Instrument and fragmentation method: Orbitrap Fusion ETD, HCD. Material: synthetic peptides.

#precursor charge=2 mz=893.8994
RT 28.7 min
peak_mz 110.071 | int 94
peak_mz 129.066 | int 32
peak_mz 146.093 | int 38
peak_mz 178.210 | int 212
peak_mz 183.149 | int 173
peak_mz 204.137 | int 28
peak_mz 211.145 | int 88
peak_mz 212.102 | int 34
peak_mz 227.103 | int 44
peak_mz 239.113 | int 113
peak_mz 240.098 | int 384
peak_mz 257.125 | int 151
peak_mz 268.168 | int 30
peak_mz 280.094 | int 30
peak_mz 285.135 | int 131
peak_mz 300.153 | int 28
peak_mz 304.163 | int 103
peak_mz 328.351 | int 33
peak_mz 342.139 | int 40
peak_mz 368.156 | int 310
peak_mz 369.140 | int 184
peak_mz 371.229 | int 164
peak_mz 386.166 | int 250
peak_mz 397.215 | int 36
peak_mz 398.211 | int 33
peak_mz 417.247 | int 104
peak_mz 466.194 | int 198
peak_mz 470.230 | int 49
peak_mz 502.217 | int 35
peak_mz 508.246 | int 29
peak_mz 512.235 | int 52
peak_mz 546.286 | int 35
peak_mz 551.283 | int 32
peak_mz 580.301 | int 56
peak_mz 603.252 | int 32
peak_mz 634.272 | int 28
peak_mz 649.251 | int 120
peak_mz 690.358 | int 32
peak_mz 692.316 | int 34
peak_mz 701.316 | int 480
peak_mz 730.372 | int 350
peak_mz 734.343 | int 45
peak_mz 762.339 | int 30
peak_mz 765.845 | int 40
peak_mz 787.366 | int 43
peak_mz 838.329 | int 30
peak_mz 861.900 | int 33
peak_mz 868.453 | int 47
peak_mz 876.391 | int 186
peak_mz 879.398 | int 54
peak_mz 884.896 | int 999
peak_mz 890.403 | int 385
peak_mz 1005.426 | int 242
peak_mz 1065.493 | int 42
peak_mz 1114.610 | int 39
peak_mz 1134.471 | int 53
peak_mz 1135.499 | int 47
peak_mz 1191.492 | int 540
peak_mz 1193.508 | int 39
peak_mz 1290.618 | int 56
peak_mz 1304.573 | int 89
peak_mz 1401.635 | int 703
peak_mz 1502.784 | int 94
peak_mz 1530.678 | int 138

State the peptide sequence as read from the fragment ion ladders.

A neutral mass of 1785.784 Da follows from the precursor at m/z 893.8994 with charge 2+.

y series, C-terminal end first, starting from the mass of water plus a proton (19.018):
y2 304.163: +285.145 = a gap that may be E + R, or V + W (this step gives no order)
y3 417.247: +113.084 = L/I
y4 546.286: +129.039 = E
y6 730.372: +184.086 = a gap that may be P + S (this step gives no order)
y7 890.403: +160.031 = C(+57.02)
y8 1005.426: +115.023 = D
y9 1134.471: +129.045 = E
y10 1191.492: +57.021 = G
y11 1304.573: +113.081 = L/I
y12 1401.635: +97.062 = P
y13 1530.678: +129.043 = E
From the last y ion up to MH+: 256.11 = perhaps Q + Q

Stepping through the b ions from the N-terminus, beginning from a proton (1.007):
b2 257.125: +256.118 = perhaps Q + Q
b3 386.166: +129.041 = E

Partial sequence: (256.118 Da)EPLGEDC(+57.02)(184.086 Da)EL(285.145 Da). Mass does not tell L from I, so L stands for either.

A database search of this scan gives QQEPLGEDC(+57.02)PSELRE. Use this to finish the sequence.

256.118 = QQ (calculated 256.117)
184.086 = PS (calculated 184.085)
285.145 = RE (calculated 285.144)
Calculated mass 1785.784 Da; observed 1785.784 Da.

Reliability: 0.99
Peak annotations: [(304.16, "y2+"), (417.25, "y3+"), (546.29, "y4+"), (730.37, "y6+"), (890.40, "y7+"), (1005.43, "y8+"), (1134.47, "y9+"), (1191.49, "y10+"), (1304.57, "y11+"), (1401.64, "y12+"), (701.32, "y12++"), (1530.68, "y13+"), (765.85, "y13++"), (257.13, "b2+"), (386.17, "b3+"), (692.32, "y12-H2O++"), (239.11, "b2-H2O+"), (240.10, "b2-NH3+"), (368.16, "b3-H2O+"), (369.14, "b3-NH3+"), (466.19, "b4-NH3+"), (879.40, "b8-H2O+"), (884.90, "parent-H2O++"), (183.15, "int PL-CO"), (211.15, "int PL"), (227.10, "int EP"), (268.17, "int PLG"), (300.15, "int LGE"), (512.24, "int PLGED")]